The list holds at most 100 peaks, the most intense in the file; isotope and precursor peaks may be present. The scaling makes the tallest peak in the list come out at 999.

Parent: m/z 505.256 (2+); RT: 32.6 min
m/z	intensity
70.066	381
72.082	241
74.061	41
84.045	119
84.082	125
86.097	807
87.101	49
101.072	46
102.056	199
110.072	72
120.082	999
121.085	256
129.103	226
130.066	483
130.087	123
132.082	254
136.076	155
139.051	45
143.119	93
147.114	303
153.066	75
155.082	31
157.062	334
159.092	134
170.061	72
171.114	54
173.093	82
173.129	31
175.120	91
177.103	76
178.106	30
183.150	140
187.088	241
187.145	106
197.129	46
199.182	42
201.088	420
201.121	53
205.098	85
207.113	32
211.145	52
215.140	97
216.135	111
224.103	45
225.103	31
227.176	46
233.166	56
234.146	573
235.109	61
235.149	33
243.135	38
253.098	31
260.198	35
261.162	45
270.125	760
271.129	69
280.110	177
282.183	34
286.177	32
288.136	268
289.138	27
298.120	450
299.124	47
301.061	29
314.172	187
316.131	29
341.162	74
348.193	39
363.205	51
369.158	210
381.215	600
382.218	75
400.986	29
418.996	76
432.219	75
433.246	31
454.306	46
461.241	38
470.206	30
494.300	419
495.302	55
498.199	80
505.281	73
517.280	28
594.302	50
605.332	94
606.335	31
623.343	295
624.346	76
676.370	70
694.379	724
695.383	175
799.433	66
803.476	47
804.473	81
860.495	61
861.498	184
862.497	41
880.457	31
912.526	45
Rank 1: EWAEIFSK
Reliability: almost certain
Close rivals: n/a
Formula: C48H68N10O14
Explained intensity: 62%
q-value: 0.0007
Protein: Phospholipase B-like (PLBD1, A0A9L0S1D6)
Neutral mass: 1008.497 Da
Peak identities:
y1	147.114
y2	234.146
y3	381.215
y4	494.300
y5	623.343
y6	694.379
y7	880.457
b2	316.131
y1-H2O	129.103
y1-NH3	130.087
y2-H2O	216.135
y3-H2O	363.205
y5-H2O	605.332
y6-H2O	676.370
y7-NH3^2	432.219
b2-H2O	298.120
b3-H2O	369.158
b4-H2O	498.199
a1	102.056
a2	288.136
int AE-CO	173.093
int AE	201.088
int FS-CO	207.113
int EI-CO	215.140
int IF-CO	233.166
int FS	235.109
int EI	243.135
int IF	261.162
int AEI	314.172
int IFS	348.193
int AEIF	461.241
immonium E-H2O	84.045
immonium K-NH3	84.082
immonium L/I	86.097
immonium F	120.082
immonium W	159.092
immonium L/I 13C	87.101
immonium F 13C	121.085
y2 13C	235.149
a2 13C	289.138
b2-H2O 13C	299.124
y3 13C	382.218
y4 13C	495.302
y5-H2O 13C	606.335
y5 13C	624.346
y6 13C	695.383

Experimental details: Source organism: Equus caballus. Sample details: material: airway mucus from bronchoalveolar lavage fluid; extract: Alcian Blue precipitated mucus pellet, FASP tryptic digest. Peptides were generated by digestion with trypsin. Instrument used: Q Exactive HF. Fragmentation used: HCD.